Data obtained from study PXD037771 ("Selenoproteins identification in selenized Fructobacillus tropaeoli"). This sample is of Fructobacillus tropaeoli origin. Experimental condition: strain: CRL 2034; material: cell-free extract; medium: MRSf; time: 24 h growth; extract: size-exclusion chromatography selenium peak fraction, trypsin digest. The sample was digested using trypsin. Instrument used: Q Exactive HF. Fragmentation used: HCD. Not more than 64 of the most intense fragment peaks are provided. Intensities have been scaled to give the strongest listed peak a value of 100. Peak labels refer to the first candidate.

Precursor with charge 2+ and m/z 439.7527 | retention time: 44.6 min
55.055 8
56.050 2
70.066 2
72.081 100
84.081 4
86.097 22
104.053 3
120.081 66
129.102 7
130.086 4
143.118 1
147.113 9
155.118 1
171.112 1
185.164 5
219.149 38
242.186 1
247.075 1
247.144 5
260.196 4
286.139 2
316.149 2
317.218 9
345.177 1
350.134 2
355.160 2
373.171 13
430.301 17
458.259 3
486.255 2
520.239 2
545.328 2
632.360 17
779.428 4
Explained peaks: 147.113 is y1+, 260.196 is y2+, 317.218 is y3+, 430.301 is y4+, 545.328 is y5+, 632.360 is y6+, 779.428 is y7+, 247.144 is b2+, 129.102 is y1-H2O+, 130.086 is y1-NH3+, 242.186 is y2-H2O+, 219.149 is a2+, 143.118 is internal-LG-CO, 171.112 is internal-LG, 286.139 is internal-DLG, 316.149 is internal-SDL, 350.134 is internal-FSD, 373.171 is internal-SDLG, 72.081 is immonium V, 84.081 is immonium K-NH3, 86.097 is immonium L/I, 120.081 is immonium F
Top candidate: VFSDLGIK
Conf.: firm, 99%
Calculated monoisotopic mass: 877.4909 Da
Mass error: -0.1 ppm
Intensity explained: 91%
Bonds covered: 7 of 7
Measured neutral mass: 877.491 Da
Order taken from the database: none